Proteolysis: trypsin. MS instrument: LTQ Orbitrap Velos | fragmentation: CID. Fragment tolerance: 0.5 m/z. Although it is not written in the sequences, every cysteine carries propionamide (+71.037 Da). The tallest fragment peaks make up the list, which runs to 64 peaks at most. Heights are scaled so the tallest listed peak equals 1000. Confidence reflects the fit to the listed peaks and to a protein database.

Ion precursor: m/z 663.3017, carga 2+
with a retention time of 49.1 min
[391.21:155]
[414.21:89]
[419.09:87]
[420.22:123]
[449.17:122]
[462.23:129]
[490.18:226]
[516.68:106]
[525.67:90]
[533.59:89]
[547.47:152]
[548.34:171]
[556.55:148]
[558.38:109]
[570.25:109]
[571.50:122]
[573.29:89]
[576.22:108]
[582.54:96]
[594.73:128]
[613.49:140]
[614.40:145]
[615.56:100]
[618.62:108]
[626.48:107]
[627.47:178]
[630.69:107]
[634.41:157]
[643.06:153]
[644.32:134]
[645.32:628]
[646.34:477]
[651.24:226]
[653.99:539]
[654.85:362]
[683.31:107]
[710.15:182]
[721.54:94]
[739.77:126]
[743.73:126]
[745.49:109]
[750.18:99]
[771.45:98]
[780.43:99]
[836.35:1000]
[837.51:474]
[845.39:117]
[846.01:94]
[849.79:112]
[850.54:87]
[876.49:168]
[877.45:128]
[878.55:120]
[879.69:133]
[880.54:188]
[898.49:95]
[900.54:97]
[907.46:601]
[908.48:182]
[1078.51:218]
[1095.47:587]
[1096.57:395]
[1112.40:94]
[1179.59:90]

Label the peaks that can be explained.
391.21 = a4, 419.09 = b4, 462.23 = a5, 490.18 = b5, 548.34 = y10++, 576.22 = y5, 653.99 = prec-H2O++, 750.18 = b7, 836.35 = y7, 837.51 = y7 13C, 907.46 = y8, 908.48 = y8 13C, 1095.47 = y10, 1096.57 = y10 13C, 1179.59 = b11

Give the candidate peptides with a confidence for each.
VMGMAPYGDAWK (confidence 99%)